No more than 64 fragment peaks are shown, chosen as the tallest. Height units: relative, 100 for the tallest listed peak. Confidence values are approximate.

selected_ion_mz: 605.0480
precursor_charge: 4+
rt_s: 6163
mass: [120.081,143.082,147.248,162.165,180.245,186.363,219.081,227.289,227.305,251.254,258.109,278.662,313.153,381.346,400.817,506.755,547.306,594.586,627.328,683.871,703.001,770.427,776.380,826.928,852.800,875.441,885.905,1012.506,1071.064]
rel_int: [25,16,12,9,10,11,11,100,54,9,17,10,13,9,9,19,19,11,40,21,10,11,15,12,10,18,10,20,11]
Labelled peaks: y(4) 547.306; y(6) 776.380; y(7) 875.441; y(8) 1012.506; y(8)²⁺ 506.755; y(11)²⁺ 627.328; y(12)²⁺ 683.871; y(15)²⁺ 826.928; b(2) 143.082; b(3) 258.109; imm. F 120.081
Rank 1: AADMATGFTNALAGLHVNDMIQR, 90%
Modified residues: none
Chemical formula: C102H165N31O33S2
Error: +0.1 ppm
Explained intensity: 41%
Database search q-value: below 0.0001

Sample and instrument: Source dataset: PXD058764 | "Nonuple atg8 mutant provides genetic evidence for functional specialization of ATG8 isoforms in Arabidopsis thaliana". Material from Arabidopsis thaliana was analysed. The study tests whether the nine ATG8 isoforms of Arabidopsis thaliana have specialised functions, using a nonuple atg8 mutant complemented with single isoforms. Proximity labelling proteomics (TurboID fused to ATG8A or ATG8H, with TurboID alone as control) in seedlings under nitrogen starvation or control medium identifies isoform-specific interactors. Sample details: strain: Col-0; material: seedlings, 7-day-old; extract: streptavidin pull-down of biotinylated proteins, on-bead trypsin digest. Peptides were generated by digestion with trypsin. Mass spectrometer Orbitrap Exploris 480, fragmentation HCD.